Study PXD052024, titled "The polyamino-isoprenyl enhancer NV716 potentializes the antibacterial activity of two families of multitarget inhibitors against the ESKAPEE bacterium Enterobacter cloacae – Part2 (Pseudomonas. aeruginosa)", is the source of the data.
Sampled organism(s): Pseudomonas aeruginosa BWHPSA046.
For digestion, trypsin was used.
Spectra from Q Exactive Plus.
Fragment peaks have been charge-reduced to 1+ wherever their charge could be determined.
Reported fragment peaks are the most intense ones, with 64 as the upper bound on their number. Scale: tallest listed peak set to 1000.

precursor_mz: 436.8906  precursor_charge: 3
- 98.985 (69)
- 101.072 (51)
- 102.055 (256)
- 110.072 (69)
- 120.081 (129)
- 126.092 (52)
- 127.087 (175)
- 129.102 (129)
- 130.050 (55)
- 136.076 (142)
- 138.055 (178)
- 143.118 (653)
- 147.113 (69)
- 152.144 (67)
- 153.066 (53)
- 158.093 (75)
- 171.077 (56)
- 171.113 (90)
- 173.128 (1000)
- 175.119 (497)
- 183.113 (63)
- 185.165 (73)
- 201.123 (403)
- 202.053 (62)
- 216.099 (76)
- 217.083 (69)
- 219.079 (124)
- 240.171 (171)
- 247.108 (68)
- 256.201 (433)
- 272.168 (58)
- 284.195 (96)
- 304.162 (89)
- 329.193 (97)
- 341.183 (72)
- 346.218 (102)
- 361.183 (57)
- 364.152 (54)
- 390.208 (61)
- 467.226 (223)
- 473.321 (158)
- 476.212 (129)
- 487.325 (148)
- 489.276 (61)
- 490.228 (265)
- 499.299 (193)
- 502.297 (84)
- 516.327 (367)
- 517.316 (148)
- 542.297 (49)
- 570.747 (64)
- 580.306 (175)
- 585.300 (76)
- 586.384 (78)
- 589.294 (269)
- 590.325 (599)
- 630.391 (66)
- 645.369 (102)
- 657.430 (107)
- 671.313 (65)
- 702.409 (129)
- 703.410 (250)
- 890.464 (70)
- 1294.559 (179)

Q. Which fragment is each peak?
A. 175.12 [y1]; 346.22 [y2]; 516.33 [y4]; 645.37 [y5]; 890.46 [y8]; 201.12 [b2]; 476.21 [b5]; 158.09 [y1-NH3]; 329.19 [y2-NH3]; 499.30 [y4-NH3]; 183.11 [b2-H2O]; 173.13 [a2]; 102.06 [imm(E)]

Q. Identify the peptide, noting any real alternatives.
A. SIAM[Oxidation]GSTEGLK[Carbamyl]R, 90%

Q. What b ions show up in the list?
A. b2 and b5.

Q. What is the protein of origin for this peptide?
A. ATP synthase subunit beta (atpD, Q9HT20), residues 52 to 63.

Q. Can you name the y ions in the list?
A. y1, y2, y4, y5 and y8.

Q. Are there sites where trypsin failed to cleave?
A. Missed cleavages: none.